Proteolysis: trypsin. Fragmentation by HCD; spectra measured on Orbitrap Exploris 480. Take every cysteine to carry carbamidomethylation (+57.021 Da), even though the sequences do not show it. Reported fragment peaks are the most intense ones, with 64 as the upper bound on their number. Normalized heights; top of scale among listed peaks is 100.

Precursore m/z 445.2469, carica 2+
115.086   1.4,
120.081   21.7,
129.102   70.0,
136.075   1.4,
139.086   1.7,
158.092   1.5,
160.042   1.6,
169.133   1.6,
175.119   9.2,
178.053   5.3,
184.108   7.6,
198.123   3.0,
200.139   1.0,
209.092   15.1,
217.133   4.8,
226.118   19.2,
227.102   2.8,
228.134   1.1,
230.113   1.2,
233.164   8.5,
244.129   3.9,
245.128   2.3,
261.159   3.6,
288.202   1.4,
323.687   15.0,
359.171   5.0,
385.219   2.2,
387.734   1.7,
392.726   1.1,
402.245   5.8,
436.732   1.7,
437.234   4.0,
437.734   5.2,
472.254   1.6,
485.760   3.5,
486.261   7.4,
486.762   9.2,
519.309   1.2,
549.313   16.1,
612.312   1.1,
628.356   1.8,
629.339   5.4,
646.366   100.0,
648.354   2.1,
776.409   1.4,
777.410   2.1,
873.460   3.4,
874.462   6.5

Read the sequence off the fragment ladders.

The neutral mass calculated from the precursor m/z 445.2469 and charge 2+ is 888.479 Da.

The y ions, taken from the C-terminus, build up from water plus a proton (19.018):
y1 175.119: +156.101 = R
y2 288.202: +113.083 = L/I
y3 402.245: +114.043 = N
y4 549.313: +147.068 = F
y5 646.366: +97.053 = P
Intact peptide (MH+) less the final y ion: 243.12 = perhaps D + K, or G + W, or R + S (order unknown)

What the steps support is <243.12>PFNLR; they leave the rest open. L = Leu or Ile.

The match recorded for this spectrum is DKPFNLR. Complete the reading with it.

DK weighs 243.122, for the gap of 243.12.
Whole peptide: calculated 888.482 Da, measured 888.479.

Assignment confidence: high, 99%
Peak assignments: 120.081 = Imm-F, 158.092 = y1-NH3, 175.119 = y1, 200.139 = internal NL-CO, 217.133 = internal PF-CO, 226.118 = b2-H2O, 227.102 = b2-NH3, 228.134 = internal NL, 244.129 = b2, 245.128 = internal PF, 288.202 = y2, 323.687 = y5²⁺, 359.171 = internal PFN, 385.219 = y3-NH3, 387.734 = y6²⁺, 402.245 = y3, 436.732 = p-NH3²⁺, 472.254 = internal PFNL, 549.313 = y4, 629.339 = y5-NH3, 646.366 = y5